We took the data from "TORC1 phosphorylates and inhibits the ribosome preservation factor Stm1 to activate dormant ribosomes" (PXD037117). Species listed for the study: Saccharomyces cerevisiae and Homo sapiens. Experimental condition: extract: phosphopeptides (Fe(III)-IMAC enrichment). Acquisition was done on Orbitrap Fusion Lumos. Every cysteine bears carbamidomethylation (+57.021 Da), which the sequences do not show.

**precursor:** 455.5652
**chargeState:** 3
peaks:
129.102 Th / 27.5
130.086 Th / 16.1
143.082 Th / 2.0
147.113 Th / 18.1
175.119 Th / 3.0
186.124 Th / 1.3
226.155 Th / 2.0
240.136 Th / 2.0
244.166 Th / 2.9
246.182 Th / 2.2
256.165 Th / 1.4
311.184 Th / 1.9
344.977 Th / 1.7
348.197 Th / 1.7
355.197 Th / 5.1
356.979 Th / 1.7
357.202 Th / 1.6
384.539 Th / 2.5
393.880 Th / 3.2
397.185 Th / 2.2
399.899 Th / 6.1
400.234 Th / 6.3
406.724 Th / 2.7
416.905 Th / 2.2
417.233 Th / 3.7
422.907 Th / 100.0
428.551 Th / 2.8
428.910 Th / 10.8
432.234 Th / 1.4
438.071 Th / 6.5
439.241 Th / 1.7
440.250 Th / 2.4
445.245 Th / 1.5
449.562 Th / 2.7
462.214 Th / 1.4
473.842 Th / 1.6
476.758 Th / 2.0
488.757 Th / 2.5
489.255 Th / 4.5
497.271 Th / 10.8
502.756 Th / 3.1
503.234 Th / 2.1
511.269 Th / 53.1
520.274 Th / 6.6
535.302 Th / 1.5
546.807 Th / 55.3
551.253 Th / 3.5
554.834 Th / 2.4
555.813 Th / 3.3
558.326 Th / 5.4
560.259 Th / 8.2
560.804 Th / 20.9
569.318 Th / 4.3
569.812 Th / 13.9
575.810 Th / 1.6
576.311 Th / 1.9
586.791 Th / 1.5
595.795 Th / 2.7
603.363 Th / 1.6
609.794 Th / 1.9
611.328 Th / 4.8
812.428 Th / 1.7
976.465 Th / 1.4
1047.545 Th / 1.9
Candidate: not identified